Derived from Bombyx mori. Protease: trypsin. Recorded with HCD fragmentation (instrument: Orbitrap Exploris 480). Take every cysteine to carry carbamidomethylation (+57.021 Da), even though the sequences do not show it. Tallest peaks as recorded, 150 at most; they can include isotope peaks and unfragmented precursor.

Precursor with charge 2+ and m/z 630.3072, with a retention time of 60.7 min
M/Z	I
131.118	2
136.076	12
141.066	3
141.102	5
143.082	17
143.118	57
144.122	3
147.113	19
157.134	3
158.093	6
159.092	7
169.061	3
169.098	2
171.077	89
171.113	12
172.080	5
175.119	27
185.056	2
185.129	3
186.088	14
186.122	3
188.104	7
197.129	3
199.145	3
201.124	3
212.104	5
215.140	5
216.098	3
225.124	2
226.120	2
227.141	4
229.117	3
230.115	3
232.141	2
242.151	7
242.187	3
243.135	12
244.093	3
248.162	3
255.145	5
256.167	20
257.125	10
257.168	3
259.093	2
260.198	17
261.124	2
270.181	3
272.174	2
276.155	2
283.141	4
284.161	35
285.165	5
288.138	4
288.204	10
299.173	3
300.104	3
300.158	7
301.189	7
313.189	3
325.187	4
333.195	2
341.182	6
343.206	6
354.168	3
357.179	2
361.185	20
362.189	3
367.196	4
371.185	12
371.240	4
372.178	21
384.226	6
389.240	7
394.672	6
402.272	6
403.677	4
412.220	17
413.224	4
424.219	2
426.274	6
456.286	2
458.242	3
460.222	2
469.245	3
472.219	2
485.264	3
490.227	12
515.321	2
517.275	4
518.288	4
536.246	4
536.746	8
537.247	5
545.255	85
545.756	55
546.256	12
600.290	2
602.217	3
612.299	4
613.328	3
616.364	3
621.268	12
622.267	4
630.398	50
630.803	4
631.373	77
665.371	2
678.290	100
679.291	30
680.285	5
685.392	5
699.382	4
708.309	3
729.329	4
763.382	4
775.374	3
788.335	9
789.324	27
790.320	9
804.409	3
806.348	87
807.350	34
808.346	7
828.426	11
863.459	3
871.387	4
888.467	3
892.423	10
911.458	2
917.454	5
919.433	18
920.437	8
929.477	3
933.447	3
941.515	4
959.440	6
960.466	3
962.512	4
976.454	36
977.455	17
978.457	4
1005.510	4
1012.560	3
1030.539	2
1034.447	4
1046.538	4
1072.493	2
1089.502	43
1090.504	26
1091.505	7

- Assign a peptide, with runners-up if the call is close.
  GLP(ox)GIQGMEGER
Est. probability: 0.90

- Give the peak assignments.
  P(ox)G-CO internal: 143.082
a2: 143.118
a2 iso1: 144.122
y1-NH3: 158.093
P(ox)G internal: 171.077
b2: 171.113
P(ox)G internal iso1: 172.080
y1: 175.119
QG internal: 186.088
LP(ox)-CO internal: 199.145
LP(ox) internal: 227.141
IQ internal: 242.151
a3: 256.167
a3 iso1: 257.168
b3: 284.161
b3 iso1: 285.165
GIQ internal: 299.173
a4: 313.189
b4: 341.182
y3: 361.185
y3 iso1: 362.189
y7-H2O++: 394.672
y7++: 403.677
P(ox)GIQ internal: 412.220
P(ox)GIQ internal iso1: 413.224
y8++: 460.222
P(ox)GIQG internal: 469.245
y4-H2O: 472.219
y4: 490.227
y10-H2O++: 536.246
y10-NH3++: 536.746
y10-NH3++ iso1: 537.247
y10++: 545.255
y10++ iso1: 545.756
y10++ iso2: 546.256
y5: 621.268
y5 iso1: 622.267
y6: 678.290
y6 iso1: 679.291
y7-H2O: 788.335
y7-NH3: 789.324
y7-NH3 iso1: 790.320
y7: 806.348
y7 iso1: 807.350
y8: 919.433
y8 iso1: 920.437
y9: 976.454
y9 iso1: 977.455
y9 iso2: 978.457
y10: 1089.502
y10 iso1: 1090.504
y10 iso2: 1091.505

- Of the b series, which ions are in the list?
  b2, b3 and b4.